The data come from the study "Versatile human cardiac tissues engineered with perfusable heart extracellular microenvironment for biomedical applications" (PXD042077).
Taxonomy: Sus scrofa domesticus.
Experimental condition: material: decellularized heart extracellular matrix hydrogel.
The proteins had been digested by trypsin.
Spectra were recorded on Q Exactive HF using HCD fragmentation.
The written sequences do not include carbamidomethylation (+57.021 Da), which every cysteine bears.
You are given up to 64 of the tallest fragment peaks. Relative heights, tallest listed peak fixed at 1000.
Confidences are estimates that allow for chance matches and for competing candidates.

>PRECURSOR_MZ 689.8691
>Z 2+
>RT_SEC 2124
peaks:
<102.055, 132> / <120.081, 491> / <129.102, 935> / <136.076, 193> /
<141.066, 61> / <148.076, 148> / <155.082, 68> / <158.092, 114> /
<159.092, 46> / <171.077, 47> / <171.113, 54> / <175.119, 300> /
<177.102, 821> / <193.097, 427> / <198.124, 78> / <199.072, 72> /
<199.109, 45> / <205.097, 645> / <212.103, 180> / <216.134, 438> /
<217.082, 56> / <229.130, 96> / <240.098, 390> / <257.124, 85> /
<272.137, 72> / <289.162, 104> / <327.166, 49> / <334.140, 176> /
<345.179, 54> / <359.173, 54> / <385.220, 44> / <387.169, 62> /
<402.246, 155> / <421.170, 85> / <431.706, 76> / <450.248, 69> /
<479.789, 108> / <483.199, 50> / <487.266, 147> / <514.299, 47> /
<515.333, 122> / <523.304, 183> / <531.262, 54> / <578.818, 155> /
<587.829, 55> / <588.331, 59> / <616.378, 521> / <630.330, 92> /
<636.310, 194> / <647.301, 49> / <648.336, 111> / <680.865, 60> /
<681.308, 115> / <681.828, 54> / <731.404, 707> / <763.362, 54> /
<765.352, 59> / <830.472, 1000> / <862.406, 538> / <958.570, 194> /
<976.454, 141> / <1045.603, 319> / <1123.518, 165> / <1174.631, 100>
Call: GFESKVDTILNR (confident)
Modifications: none | Elemental formula: C60H99N17O20 | Calculated mass: 1377.7252 Da | Matched intensity: 63% | Measured neutral mass: 1377.724 Da
Ion assignments: y1 = 175.119, y2 = 289.162, y3 = 402.246, y4 = 515.333, y5 = 616.378, y6 = 731.404, y7 = 830.472, y8 = 958.570, y8^2 = 479.789, y9 = 1045.603, y9^2 = 523.304, y10 = 1174.631, y10^2 = 587.829, b2 = 205.097, b3 = 334.140, b4 = 421.170, b6 = 648.336, b7 = 763.362, y1-NH3 = 158.092, y2-NH3 = 272.137, y3-NH3 = 385.220, y9-H2O^2 = 514.299, y10-H2O^2 = 578.818, b5-H2O = 531.262, b6-H2O = 630.330, a2 = 177.102, prec-H2O^2 = 680.865, int. SK-H2O = 198.124, int. ES-H2O = 199.072, int. SK = 216.134, int. ES = 217.082, int. ESK-H2O = 327.166, int. ESK = 345.179, Imm-E = 102.055, Imm-F = 120.081, y10^2 13C = 588.331